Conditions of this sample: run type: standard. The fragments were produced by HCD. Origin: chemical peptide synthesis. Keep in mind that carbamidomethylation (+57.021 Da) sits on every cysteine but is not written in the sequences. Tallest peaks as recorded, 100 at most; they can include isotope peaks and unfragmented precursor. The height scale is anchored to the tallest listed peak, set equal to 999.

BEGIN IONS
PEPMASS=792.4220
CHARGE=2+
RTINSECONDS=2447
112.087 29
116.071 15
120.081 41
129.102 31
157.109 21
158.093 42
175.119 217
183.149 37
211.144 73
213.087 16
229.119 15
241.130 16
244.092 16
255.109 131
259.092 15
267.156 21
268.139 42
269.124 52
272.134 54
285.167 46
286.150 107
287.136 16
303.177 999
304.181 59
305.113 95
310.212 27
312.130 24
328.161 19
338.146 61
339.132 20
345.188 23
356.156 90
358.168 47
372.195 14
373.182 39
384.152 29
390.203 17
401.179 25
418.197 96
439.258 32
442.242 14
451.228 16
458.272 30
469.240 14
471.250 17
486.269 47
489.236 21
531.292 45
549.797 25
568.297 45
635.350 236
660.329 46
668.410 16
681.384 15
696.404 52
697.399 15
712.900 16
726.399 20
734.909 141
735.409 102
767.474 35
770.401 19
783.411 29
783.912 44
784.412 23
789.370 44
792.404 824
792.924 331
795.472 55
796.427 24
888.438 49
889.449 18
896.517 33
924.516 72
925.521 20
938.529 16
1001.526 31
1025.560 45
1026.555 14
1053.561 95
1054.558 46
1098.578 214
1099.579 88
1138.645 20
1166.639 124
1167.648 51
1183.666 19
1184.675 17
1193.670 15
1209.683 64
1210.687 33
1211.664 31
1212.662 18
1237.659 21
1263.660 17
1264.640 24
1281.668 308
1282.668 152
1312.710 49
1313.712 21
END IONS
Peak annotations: y1 +R = 175.119; y2 +Q = 303.177; y4 +ID = 531.292; y5 +E = 660.329; y6 +E = 789.370; y7 +V = 888.438; y8 +L = 1001.526; y9 +P = 1098.578; y9(2+) = 549.797; y10 +L = 1211.664; y11 +T = 1312.710; y12(2+) +R = 734.909; b2 +DR = 272.134; b3 +T = 373.182; b4 +L = 486.269; b6 +PL = 696.404; b7 +V = 795.472; b8 +E = 924.516; b9 +E = 1053.561; b10 +I = 1166.639; b11 +D = 1281.668; y1-H2O = 157.109; y1-NH3 = 158.093; y2-H2O = 285.167; y2-NH3 = 286.150; y3-NH3 = 401.179; y12-NH3(2+) = 726.399; b2-NH3 = 255.109; b3-NH3 = 356.156; b4-NH3 = 469.240; b11-H2O = 1263.660; b11-NH3 = 1264.640; a3 = 345.188; a4 = 458.272; a6 = 668.410; a7 = 767.474; a8 = 896.517; a9 = 1025.560; a10 = 1138.645; parent-H2O(2+) = 783.411; parent-NH3(2+) = 783.912; internal LP-CO = 183.149; internal LP = 211.144; internal VE = 229.119; internal DQ = 244.092; internal EE = 259.092; internal PLV = 310.212; internal PLVE = 439.258; internal PLVEE = 568.297; internal PLVEEI = 681.384; Imm-R-NH3 = 112.087; y2 iso1 = 304.181; y12(2+) iso1 = 735.409; parent-NH3(2+) iso1 = 784.412; y7 iso1 = 889.449; b8 iso1 = 925.521; a9 iso1 = 1026.555; b9 iso1 = 1054.558; y9 iso1 = 1099.579; b10 iso1 = 1167.648; y10 iso1 = 1212.662; b11 iso1 = 1282.668; y11 iso1 = 1313.712
Sequences that fit:
- DRTLPLVEEIDQR 99%
Calculated monoisotopic mass: 1582.8315 Da | Matched intensity: 65%